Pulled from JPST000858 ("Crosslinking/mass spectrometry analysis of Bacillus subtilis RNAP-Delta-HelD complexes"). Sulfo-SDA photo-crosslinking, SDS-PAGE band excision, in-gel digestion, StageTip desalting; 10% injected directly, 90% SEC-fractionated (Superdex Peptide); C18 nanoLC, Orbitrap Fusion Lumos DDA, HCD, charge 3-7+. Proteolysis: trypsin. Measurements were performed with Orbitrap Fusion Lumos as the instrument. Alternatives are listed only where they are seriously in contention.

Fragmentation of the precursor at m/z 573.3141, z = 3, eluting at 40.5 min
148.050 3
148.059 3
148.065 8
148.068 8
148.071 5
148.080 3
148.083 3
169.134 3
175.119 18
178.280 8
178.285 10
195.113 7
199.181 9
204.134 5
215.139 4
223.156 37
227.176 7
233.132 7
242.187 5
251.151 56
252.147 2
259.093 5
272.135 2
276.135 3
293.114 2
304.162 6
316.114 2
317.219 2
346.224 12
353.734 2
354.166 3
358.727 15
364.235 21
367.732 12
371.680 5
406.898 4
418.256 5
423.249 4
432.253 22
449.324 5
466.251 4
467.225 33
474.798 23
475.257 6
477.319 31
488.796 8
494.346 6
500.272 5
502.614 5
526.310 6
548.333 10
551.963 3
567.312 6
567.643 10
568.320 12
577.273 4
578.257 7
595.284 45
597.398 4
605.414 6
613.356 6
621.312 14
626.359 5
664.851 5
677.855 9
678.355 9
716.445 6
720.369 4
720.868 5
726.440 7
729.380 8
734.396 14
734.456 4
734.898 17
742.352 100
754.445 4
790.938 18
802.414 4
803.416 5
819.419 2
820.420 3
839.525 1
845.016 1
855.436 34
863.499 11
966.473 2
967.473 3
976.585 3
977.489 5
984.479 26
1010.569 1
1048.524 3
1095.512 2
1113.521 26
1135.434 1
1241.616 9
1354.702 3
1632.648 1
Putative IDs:
1) HLLLKEEIFQYER - 0.99
PTMs: none
Formula: C80H124N20O22
Theoretical neutral mass: 1716.9199 Da
Precursor error: +0.3 ppm
Matched intensity: 74%
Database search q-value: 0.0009
Measured neutral mass: 1716.920 Da
Ions assigned:
175.119 → y1 +R
304.162 → y2 +E
467.225 → y3 +Y
595.284 → y4 +Q
742.352 → y5 +F
371.680 → y5^2
855.436 → y6 +I
984.479 → y7 +E
1113.521 → y8 +E
1241.616 → y9 +K
621.312 → y9^2
1354.702 → y10 +L
677.855 → y10^2
734.396 → y11^2 +L
790.938 → y12^2 +L
251.151 → b2 +HL
364.235 → b3 +L
477.319 → b4 +L
605.414 → b5 +K
734.456 → b6 +E
367.732 → b6^2
863.499 → b7 +E
432.253 → b7^2
976.585 → b8 +I
488.796 → b8^2
626.359 → b10^2 +FQ
577.273 → y4-H2O
578.257 → y4-NH3
966.473 → y7-H2O
1095.512 → y8-H2O
346.224 → b3-H2O
716.445 → b6-H2O
358.727 → b6-H2O^2
423.249 → b7-H2O^2
223.156 → a2
449.324 → a4
567.312 → p-H2O^3
567.643 → p-NH3^3
199.181 → int. LL-CO
227.176 → int. LL
242.187 → int. LK
259.093 → int. EE
276.135 → int. FQ
293.114 → int. YE
500.272 → int. LKEE
678.355 → y10^2 13C
734.898 → y11^2 13C